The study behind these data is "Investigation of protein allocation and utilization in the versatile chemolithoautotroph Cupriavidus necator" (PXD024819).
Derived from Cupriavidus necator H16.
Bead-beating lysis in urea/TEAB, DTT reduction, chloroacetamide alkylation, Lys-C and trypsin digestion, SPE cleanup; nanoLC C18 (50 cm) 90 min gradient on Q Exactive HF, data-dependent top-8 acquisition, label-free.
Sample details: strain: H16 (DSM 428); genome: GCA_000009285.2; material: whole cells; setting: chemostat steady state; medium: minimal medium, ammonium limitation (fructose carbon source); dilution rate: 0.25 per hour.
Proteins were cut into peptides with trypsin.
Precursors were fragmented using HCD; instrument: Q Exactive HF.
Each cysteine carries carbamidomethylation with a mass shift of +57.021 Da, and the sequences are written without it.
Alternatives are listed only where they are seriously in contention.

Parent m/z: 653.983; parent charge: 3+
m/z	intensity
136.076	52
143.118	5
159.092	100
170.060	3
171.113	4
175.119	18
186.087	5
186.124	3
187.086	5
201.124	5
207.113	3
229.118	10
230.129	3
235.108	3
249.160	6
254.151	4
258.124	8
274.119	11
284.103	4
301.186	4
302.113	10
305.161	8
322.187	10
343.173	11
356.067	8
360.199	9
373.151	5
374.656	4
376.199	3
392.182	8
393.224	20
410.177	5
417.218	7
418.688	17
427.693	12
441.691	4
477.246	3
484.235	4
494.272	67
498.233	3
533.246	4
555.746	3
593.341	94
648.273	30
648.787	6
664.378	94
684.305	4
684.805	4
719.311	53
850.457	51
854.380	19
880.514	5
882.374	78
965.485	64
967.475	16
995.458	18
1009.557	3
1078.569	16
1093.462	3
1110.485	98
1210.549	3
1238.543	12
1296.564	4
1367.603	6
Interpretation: RADW[+3.9949]DAYLDWAVTAFR
How sure: 90%
Mods: oxidation to kynurenine on W4 | Formula: C90H126N24O26 | Theoretical neutral mass: 1958.9275 Da | Intensity explained: 88% | Bond coverage: 13 of 15 | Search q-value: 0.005 | Protein match: 5-methyltetrahydropteroyltriglutamate--homocysteine methyltransferase (metE, Q0K0V6) | Order not shown by the fragments: R1-D3
Fragment annotation: 136.076 imm. Y | 143.118 internal AV-CO | 159.092 imm. W | 171.113 internal AV | 175.119 y1 | 201.124 internal VT | 207.113 internal AY-CO | 229.118 internal LD | 235.108 internal AY | 258.124 b4-H2O++ | 274.119 internal DW-CO | 302.113 internal DW | 305.161 y2-NH3 | 322.187 y2 | 343.173 b3 | 373.151 internal DWA | 376.199 y3-NH3 | 392.182 internal YLD | 393.224 y3 | 417.218 y7-NH3++ | 441.691 b7++ | 477.246 y4-NH3 | 494.272 y4 | 498.233 b8++ | 533.246 b4 | 555.746 b9++ | 593.341 y5 | 648.273 b5 | 648.787 b10++ | 664.378 y6 | 684.305 b11++ | 684.805 b11++ 13C | 719.311 b6 | 850.457 y7 | 854.380 a7 | 882.374 b7 | 965.485 y8 | 995.458 b8 | 1078.569 y9 | 1093.462 b9-NH3 | 1110.485 b9 | 1296.564 b10 | 1367.603 b11